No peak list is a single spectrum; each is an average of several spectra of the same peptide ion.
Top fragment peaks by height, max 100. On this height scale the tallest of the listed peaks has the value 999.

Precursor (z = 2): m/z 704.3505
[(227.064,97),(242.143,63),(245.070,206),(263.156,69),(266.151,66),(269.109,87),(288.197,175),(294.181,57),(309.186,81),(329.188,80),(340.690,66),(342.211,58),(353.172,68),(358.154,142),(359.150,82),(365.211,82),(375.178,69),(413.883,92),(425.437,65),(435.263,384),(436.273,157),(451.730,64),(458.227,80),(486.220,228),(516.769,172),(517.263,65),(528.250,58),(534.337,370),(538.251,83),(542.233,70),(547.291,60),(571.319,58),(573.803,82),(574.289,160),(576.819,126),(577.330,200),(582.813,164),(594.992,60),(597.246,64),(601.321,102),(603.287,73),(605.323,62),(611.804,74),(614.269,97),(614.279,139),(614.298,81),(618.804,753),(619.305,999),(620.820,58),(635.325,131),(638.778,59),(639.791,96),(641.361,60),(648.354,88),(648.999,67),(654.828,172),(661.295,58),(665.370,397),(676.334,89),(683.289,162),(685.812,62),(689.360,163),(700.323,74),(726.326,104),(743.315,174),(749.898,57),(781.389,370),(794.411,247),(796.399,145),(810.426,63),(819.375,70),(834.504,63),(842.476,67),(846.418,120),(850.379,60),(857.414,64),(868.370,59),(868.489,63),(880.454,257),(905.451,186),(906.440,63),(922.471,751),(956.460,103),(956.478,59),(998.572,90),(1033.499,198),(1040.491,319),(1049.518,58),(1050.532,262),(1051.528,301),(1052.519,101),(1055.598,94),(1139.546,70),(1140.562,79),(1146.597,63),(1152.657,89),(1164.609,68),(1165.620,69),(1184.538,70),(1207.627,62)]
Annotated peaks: 288.197 y(2) +LR; 435.263 y(3) +F; 534.337 y(4) +V; 665.370 y(5) +M; 794.411 y(6) +E; 922.471 y(7) +Q; 1050.532 y(8) +Q; 245.070 b(2) +DE; 358.154 b(3) +L; 486.220 b(4) +Q; 614.279 b(5) +Q; 743.315 b(6) +E; 648.354 y(5)-NH3; 905.451 y(7)-NH3; 1033.499 y(8)-NH3; 516.769 y(8)-H2O(2+); 517.263 y(8)-NH3(2+); 1146.597 y(9)-NH3; 573.803 y(9)-NH3(2+); 227.064 b(2)-H2O; 597.246 b(5)-NH3; 436.273 y(3) 13C; 906.440 y(7)-NH3 13C; 1051.528 y(8) 13C; 1052.519 y(8) 13C2
Assignment: DELQQEMVFLR, probability 99%
Modified residues: none
Elemental formula: C61H98N16O20S
Share of listed intensity explained: 37%
Order not shown by the fragments: D1-E2, L10-R11

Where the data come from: The sample analysed here came from Zea mays. Fragmentation method: CID.